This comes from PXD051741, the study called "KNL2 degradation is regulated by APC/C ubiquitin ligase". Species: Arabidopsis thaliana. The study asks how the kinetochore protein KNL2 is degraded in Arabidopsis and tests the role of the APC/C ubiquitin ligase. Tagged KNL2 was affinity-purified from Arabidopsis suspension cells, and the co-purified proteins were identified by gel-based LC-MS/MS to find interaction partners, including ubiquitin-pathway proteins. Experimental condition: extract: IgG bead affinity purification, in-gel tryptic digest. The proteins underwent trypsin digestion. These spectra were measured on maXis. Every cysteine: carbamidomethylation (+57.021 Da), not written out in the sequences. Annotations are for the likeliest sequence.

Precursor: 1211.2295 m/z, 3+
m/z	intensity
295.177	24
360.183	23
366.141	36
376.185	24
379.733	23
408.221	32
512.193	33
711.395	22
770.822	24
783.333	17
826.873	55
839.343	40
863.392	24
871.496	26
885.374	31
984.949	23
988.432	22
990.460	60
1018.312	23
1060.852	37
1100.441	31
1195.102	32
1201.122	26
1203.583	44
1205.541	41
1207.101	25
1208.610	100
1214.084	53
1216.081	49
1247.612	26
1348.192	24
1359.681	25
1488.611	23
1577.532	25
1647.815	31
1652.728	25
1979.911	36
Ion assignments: y14++ 826.873, p-NH3+++ 1205.541, b18+ 1979.911, y3+ 408.221, y14+ 1652.728, internal IDF 376.185, b7+ 711.395, y6+ 783.333
Proposed peptide: AIGQDLLSQFEDESIDFAPIDLSNTEEDMNFK, low
Measured neutral mass: 3630.667 Da